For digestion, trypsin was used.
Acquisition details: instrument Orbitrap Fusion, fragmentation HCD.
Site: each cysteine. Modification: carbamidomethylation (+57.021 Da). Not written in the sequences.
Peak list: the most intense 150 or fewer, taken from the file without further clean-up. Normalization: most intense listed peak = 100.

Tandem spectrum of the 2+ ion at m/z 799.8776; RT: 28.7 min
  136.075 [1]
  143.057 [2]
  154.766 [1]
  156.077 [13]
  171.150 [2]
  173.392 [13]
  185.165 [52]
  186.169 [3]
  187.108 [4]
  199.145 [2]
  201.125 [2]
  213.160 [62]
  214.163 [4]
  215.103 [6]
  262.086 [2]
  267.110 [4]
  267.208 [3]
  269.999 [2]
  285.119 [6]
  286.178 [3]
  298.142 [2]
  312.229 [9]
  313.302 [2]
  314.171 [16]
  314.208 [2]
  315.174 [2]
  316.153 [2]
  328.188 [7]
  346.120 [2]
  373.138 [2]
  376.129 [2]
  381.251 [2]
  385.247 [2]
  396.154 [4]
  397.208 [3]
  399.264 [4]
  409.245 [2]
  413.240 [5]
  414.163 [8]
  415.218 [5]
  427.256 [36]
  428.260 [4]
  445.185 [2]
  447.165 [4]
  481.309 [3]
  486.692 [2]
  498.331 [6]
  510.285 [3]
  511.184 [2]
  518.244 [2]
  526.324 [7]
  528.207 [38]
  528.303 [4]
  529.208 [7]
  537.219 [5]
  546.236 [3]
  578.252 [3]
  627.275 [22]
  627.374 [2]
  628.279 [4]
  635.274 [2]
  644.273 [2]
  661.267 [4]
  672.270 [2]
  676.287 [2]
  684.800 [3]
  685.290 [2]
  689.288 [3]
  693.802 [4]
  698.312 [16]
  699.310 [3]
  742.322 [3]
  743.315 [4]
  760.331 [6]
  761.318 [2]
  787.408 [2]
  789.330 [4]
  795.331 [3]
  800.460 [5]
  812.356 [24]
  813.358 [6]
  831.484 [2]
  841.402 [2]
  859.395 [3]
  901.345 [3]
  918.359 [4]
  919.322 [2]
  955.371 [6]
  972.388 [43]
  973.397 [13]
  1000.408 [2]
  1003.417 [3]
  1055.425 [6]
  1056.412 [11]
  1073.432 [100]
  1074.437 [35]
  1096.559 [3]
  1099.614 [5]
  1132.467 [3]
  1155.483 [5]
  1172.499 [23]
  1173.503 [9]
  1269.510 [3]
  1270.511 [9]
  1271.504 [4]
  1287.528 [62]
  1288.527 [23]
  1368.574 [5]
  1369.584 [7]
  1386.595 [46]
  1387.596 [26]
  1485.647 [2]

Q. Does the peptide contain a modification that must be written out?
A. Nope.

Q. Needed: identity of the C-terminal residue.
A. Histidine, H.

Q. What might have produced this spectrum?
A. LVVDVTCNAVNEEH
Probability correct: 99%

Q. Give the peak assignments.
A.
- y1, 156.08
- int. VV-CO, 171.15
- a2, 185.17
- a2 13C, 186.17
- int. VD-CO, 187.11
- int. VV, 199.15
- int. VT, 201.13
- b2, 213.16
- b2 13C, 214.16
- int. VD, 215.10
- int. TC, 262.09
- y2-H2O, 267.11
- y2, 285.12
- int. DVT-H2O, 298.14
- b3, 312.23
- int. VVD, 314.17
- int. VVD 13C, 315.17
- int. DVT, 316.15
- int. CNA, 346.12
- int. NEE, 373.14
- int. TCN, 376.13
- y3-H2O, 396.15
- b4-H2O, 409.25
- int. VVDV, 413.24
- y3, 414.16
- int. VDVT, 415.22
- b4, 427.26
- b4 13C, 428.26
- int. CNAV, 445.19
- int. TCNA, 447.17
- y8^2+, 486.69
- a5, 498.33
- y4-NH3, 511.18
- b5, 526.32
- y4, 528.21
- y4 13C, 529.21
- y9^2+, 537.22
- y5, 627.28
- b6, 627.37
- y5 13C, 628.28
- y11^2+, 644.27
- y12-H2O^2+, 684.80
- y12-NH3^2+, 685.29
- y12^2+, 693.80
- y6, 698.31
- y6 13C, 699.31
- b7, 787.41
- y7-NH3, 795.33
- y7, 812.36
- y7 13C, 813.36
- y8-NH3, 955.37
- y8, 972.39
- y8 13C, 973.40
- y9-H2O, 1055.43
- y9-NH3, 1056.41
- y9, 1073.43
- y9 13C, 1074.44
- y10-NH3, 1155.48
- y10, 1172.50
- y10 13C, 1173.50
- y11-H2O, 1269.51
- y11-NH3, 1270.51
- y11-NH3 13C, 1271.50
- y11, 1287.53
- y11 13C, 1288.53
- y12-H2O, 1368.57
- y12-NH3, 1369.58
- y12, 1386.60
- y12 13C, 1387.60

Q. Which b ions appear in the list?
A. b2, b3, b4, b5, b6 and b7.

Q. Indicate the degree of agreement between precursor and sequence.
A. The error is 0.0 ppm, given a calculated m/z of 799.8776.

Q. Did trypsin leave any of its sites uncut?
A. Count: 0.

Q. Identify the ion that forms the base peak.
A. m/z: 1073.432 | Ion: y9 | Description: the last 9 residues (TCNAVNEEH), charge 1+